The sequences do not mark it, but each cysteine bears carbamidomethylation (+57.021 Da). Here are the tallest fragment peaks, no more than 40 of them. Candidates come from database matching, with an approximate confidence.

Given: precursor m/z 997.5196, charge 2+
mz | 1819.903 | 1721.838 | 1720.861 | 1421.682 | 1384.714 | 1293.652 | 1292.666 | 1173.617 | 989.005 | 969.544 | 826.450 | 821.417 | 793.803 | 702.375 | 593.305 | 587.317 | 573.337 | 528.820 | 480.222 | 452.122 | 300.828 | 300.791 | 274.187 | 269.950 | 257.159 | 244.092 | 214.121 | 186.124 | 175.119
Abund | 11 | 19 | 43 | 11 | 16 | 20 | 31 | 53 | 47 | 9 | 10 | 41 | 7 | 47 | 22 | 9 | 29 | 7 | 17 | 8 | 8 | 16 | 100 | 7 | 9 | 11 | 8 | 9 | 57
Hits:
#1 NVEHIIDSLRDEGIEVR - 0.99
PTMs: none
Monoisotopic mass: 1993.0229 Da
Precursor error: +0.9 ppm
Explained intensity: 84%
Protein: NAD kinase 2, mitochondrial (Nadk2, Q1HCL7)
Protein positions: 104-120
Protein's organism: Rattus norvegicus
Observed mass: 1993.025 Da
Stretches of unproven order: N1-V2, I6-D7, S8-D11, G13-E15
Annotated peaks: 175.12 y1 | 186.12 a2 | 214.12 b2 | 257.16 y2-NH3 | 274.19 y2 | 480.22 b4 | 573.34 y5 | 587.32 y10++ | 593.31 b5 | 702.38 y6 | 821.42 b7 | 826.45 y14++ | 989.01 p-NH3++ | 1173.62 y10 | 1292.67 b11 | 1384.71 y12-NH3 | 1421.68 b12 | 1720.86 b15 | 1819.90 b16

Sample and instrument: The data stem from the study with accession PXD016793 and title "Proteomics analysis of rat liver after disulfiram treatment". This one is from Rattus norvegicus. Digestion enzyme: trypsin. Run on Q Exactive, fragmented with HCD.